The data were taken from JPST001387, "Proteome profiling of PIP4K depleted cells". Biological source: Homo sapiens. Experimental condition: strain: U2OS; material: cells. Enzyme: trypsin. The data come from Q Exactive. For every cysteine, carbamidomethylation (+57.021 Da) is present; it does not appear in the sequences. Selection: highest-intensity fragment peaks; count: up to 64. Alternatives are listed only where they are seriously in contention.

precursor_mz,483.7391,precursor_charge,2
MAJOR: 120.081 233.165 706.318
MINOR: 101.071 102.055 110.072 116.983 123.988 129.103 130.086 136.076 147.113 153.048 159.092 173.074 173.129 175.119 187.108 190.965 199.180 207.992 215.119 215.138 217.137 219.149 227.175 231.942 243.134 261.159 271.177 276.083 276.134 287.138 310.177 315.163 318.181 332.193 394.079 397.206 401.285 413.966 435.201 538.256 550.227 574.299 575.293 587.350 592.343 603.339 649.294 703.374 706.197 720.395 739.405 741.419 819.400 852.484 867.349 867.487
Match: FLGVDMER [99%]
PTMs: none
Calculated mass: 965.4641 Da
Precursor error: -0.4 ppm
Matched intensity: 51%
Backbone bonds with an ion: 6 of 7
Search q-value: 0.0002
From protein: Ras GTPase-activating-like protein IQGAP3 (IQGAP3, Q86VI3)
Location: 1581-1588
Taxon: Homo sapiens
Residues the ladder does not order: M6-E7
Marked peaks: 175.119: y1; 435.201: y3; 550.227: y4; 649.294: y5; 706.318: y6; 819.400: y7; 261.159: b2; 318.181: b3; 287.138: y2-NH3; 233.165: a2; 102.055: imm(E); 120.081: imm(F)